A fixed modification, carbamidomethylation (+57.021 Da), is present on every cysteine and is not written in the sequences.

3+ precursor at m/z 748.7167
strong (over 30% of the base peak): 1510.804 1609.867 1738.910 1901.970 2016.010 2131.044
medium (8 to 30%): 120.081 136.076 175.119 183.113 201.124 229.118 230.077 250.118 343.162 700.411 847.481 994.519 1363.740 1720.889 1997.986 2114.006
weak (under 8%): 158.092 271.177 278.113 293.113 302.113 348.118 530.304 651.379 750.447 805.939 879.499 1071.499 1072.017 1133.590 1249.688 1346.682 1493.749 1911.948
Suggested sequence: IDNYEVFNVRDEVYSLLR
Probability correct: 99%
Chemical formula: C101H154N26O32 | Theoretical neutral mass: 2243.1222 Da | Protein: Chemotaxis protein CheA (cheA, S5ZLZ8) | Location: 691-708 | Observed mass: 2243.128 Da | Order not shown by the fragments: V9-R10, Y14-L17
Peaks accounted for:
| m/z | ion |
|---|---|
| 175.119 | y1 |
| 651.379 | y5 |
| 750.447 | y6 |
| 879.499 | y7 |
| 994.519 | y8 |
| 1249.688 | y10 |
| 1363.740 | y11 |
| 1510.804 | y12 |
| 1609.867 | y13 |
| 1738.910 | y14 |
| 1901.970 | y15 |
| 2016.010 | y16 |
| 2131.044 | y17 |
| 229.118 | b2 |
| 343.162 | b3 |
| 158.092 | y1-NH3 |
| 271.177 | y2-NH3 |
| 1133.590 | y9-NH3 |
| 1720.889 | y14-H2O |
| 1997.986 | y16-H2O |
| 2114.006 | y17-NH3 |
| 201.124 | a2 |
| 230.077 | int DN |
| 250.118 | int NY-CO |
| 278.113 | int NY |
| 293.113 | int YE |
| 120.081 | imm. F |
| 136.076 | imm. Y |

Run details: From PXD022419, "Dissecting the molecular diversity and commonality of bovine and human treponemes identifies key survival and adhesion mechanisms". Proteins were proteolysed with trypsin. Which instrument? Q Exactive.